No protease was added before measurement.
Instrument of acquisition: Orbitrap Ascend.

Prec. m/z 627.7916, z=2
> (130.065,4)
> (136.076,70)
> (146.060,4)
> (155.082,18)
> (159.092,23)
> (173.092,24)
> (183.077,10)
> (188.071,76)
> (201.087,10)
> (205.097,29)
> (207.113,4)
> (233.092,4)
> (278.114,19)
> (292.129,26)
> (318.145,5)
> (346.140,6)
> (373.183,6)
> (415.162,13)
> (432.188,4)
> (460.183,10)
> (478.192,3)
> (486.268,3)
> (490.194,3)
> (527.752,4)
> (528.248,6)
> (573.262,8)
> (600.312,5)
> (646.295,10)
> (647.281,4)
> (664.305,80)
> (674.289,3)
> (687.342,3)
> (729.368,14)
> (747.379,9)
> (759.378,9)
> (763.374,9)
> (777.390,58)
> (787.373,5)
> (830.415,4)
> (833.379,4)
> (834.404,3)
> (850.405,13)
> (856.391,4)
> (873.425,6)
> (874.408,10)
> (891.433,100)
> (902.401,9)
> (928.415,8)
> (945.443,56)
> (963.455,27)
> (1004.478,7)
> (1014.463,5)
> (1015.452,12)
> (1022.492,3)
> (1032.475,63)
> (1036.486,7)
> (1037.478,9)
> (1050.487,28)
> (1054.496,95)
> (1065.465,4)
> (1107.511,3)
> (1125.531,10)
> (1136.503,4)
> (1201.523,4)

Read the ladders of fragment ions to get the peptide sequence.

The 2+ precursor at m/z 627.7916 corresponds to a neutral mass of 1253.569 Da.

y series from the C-terminal end, starting value H2O + H+ (19.018):
y1 205.097: +186.079 = W
y2 292.129: +87.032 = S
y 664.305: +372.176 = a mass that would fit W + W
y 777.390: +113.085 = L/I
y 891.433: +114.043 = N
y 1054.496: +163.063 = Y
y 1125.531: +71.035 = A
MH+ - last y ion: 129.04 = E

b ladder from the N-terminus, baseline proton = 1.007:
b2 201.087: +200.080 = possibly A + E, or C + P (order not shown)
b4 478.192: +277.105 = possibly N + Y (order not shown)
b6 747.379: +269.187 = possibly L/I + R (order not shown)
b8 963.455: +216.076 = possibly C + L/I, or D + T, or E + S (order not shown)
b9 1050.487: +87.032 = S
From the last b ion to the whole peptide (MH+ - H2O): 186.08 = W

Given the precursor mass, the b ion at 747.379 and the y ion at 664.305 break bonds that are 156.10 apart: R

The steps fix EAYNLR{216.076}SW, where a mass stands for residues that they leave open. L stands for leucine or isoleucine, which have the same mass.

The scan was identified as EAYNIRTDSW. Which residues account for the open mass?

TD accounts for the 216.076 gap (calc. 216.075).
Its calculated mass is 1253.568 Da, and the precursor gives 1253.569.

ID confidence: 99%
Labelled peaks: 205.097: y1 +W, 292.129: y2 +S, 664.305: y5 +RTD, 777.390: y6 +I, 891.433: y7 +N, 1054.496: y8 +Y, 527.752: y8++, 1125.531: y9 +A, 201.087: b2 +EA, 478.192: b4 +YN, 747.379: b6 +IR, 963.455: b8 +TD, 1050.487: b9 +S, 490.194: y4-H2O, 646.295: y5-H2O, 647.281: y5-NH3, 759.378: y6-H2O, 873.425: y7-H2O, 874.408: y7-NH3, 1036.486: y8-H2O, 1037.478: y8-NH3, 183.077: b2-H2O, 346.140: b3-H2O, 460.183: b4-H2O, 573.262: b5-H2O, 729.368: b6-H2O, 830.415: b7-H2O, 945.443: b8-H2O, 1032.475: b9-H2O, 173.092: a2, 1022.492: a9, 278.114: internal-YN, 373.183: internal-RTD, 486.268: internal-IRTD, 136.076: Y immonium, 159.092: W immonium